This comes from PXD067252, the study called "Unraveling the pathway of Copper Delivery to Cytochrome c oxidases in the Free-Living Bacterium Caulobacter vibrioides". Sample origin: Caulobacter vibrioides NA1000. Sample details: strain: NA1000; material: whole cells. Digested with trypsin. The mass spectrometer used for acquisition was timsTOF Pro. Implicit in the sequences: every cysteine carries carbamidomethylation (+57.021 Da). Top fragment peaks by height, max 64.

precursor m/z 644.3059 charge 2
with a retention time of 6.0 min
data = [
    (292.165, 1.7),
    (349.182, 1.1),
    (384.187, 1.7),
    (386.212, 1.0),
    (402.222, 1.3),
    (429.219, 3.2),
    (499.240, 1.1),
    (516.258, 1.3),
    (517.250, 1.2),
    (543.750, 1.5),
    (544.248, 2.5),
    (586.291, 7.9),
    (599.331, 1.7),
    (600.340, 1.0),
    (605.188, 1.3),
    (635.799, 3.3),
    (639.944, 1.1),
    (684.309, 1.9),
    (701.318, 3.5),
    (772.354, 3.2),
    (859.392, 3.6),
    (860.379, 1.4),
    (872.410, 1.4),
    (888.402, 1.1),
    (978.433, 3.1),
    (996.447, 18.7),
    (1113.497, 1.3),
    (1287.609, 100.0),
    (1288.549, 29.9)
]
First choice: KYHSAN(deam)GQPER
Confidence: 99%
Share of listed intensity explained: 77%
Bond coverage: 6 of 10
Protein match: Acetylornithine aminotransferase 2 (argD2, Q9A652)
Species: Caulobacter vibrioides
Precursor neutral mass: 1286.597 Da
Order not fixed by the main ion series: K1-Y2, G7-E10
Annotated peaks:
  586.291 y5
  701.318 y6
  772.354 y7
  859.392 y8
  996.447 y9
  292.165 b2
  429.219 b3
  516.258 b4
  1113.497 b10
  384.187 y3-NH3
  978.433 y9-H2O
  499.240 b4-NH3
  684.309 b6-H2O
  635.799 precursor-NH3²⁺
  1287.609 precursor